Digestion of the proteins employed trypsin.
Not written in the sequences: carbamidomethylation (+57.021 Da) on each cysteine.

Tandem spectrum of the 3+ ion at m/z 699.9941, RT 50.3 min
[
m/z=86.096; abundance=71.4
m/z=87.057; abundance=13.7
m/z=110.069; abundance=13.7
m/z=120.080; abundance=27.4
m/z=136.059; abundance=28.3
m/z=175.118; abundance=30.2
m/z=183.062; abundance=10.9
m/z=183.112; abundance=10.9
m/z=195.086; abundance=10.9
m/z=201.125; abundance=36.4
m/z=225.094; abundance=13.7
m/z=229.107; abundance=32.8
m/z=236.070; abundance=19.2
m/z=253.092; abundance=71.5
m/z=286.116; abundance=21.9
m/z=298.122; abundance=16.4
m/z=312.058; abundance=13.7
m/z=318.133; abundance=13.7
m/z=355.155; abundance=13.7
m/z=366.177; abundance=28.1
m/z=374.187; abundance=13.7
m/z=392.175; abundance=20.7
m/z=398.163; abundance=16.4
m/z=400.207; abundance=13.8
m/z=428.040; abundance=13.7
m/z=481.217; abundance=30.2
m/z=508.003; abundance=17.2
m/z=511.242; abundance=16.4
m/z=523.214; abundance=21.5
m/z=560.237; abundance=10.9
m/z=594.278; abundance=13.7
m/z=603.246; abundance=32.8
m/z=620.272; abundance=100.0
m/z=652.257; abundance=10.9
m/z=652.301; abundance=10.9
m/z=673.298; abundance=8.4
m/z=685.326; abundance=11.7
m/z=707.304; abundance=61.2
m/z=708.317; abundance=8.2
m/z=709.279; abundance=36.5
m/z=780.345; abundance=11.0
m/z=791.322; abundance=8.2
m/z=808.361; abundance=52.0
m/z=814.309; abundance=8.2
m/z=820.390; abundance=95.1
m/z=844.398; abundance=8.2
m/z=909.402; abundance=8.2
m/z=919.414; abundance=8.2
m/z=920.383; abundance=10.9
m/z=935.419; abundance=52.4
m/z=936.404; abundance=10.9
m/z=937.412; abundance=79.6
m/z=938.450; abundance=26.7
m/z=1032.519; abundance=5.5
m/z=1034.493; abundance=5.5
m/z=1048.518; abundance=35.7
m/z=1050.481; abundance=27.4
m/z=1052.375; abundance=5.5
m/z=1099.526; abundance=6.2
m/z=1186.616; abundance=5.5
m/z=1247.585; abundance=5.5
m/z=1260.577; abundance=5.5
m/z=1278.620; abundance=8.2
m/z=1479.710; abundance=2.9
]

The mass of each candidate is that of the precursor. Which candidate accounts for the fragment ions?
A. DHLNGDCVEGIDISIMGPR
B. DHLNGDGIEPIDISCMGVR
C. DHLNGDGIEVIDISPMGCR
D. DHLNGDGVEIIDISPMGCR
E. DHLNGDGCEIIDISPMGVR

D, i.e. DHLNGDGVEIIDISPMGCR. Matched b and y ions per candidate: 4 for A, 8 for B, 15 for C, 17 for D and 6 for E.

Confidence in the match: 99%
Fragment ions: immonium L/I at 86.096; immonium N at 87.057; immonium H at 110.069; y1 at 175.118; internal-IS-H2O at 183.112; internal-IS at 201.125; a2 at 225.094; internal-PM at 229.107; b2 at 253.092; y2-NH3 at 318.133; b7²⁺ at 355.155; b3 at 366.177; y3 at 392.175; y4 at 523.214; y5-NH3 at 603.246; y5 at 620.272; b6 at 652.257; y6 at 707.304; y6+i at 708.317; b7 at 709.279; b8-NH3 at 791.322; b8 at 808.361; y7 at 820.390; b9-H2O at 919.414; b9-NH3 at 920.383; y8 at 935.419; b9 at 937.412; b10-H2O at 1032.519; y9 at 1048.518; b10 at 1050.481; b12-H2O at 1260.577; b12 at 1278.620